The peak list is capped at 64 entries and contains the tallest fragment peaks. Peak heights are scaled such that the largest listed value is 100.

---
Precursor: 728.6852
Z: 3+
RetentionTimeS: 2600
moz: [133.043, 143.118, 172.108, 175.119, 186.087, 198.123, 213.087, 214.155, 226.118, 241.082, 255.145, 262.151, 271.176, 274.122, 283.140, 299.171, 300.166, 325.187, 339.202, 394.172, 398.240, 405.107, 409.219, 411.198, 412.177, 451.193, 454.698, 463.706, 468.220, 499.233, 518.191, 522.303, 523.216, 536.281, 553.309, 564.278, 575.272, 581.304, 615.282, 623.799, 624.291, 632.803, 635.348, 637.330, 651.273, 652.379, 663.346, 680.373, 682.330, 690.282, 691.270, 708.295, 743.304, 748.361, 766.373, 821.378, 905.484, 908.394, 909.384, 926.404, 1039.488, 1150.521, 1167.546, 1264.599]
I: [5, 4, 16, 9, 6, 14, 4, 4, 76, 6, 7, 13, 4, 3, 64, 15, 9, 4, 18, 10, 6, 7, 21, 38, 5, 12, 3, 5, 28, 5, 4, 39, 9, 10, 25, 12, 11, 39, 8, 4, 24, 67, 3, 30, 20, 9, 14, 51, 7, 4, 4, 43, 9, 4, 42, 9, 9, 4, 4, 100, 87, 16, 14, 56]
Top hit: [-17.0265]-QEPGQQGIVPQLC[+57.0215]EDLFSR (very high)
Modified residues: cyclisation to pyroglutamate on the N-terminus and carbamidomethylation on C13
Precursor mass error: +0.9 ppm
Share of listed intensity explained: 82%
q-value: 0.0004
Taxon: Homo sapiens
Precursor neutral mass: 2183.034 Da
Order not fixed by the main ion series: Q1-E2, P3-Q5
Peak assignments:
* 175.119 = y1
* 262.151 = y2
* 409.219 = y3
* 522.303 = y4
* 637.330 = y5
* 766.373 = y6
* 926.404 = y7
* 463.706 = y7(2+)
* 1039.488 = y8
* 1167.546 = y9
* 1264.599 = y10
* 632.803 = y10(2+)
* 241.082 = b2
* 523.216 = b5
* 651.273 = b6
* 708.295 = b7
* 821.378 = b8
* 748.361 = y6-H2O
* 908.394 = y7-H2O
* 909.384 = y7-NH3
* 454.698 = y7-H2O(2+)
* 1150.521 = y9-NH3
* 575.272 = y9-H2O(2+)
* 623.799 = y10-H2O(2+)
* 624.291 = y10-NH3(2+)
* 690.282 = b7-H2O
* 691.270 = b7-NH3
* 213.087 = a2
* 186.087 = internal-GQ
* 198.123 = internal-PQ-CO
* 226.118 = internal-PQ
* 274.122 = internal-LC[+57.0215]
* 283.140 = internal-PGQ
* 299.171 = internal-QGI
* 325.187 = internal-VPQ
* 339.202 = internal-PQL
* 398.240 = internal-QGIV
* 405.107 = internal-C[+57.0215]ED
* 411.198 = internal-PGQQ
* 468.220 = internal-PGQQG
* 499.233 = internal-PQLC[+57.0215]
* 518.191 = internal-LC[+57.0215]ED
* 581.304 = internal-PGQQGI
* 743.304 = internal-PQLC[+57.0215]ED
* 133.043 = immonium C(cam)

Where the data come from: Enzyme used for proteolysis: trypsin. Acquisition instrument: Orbitrap Fusion.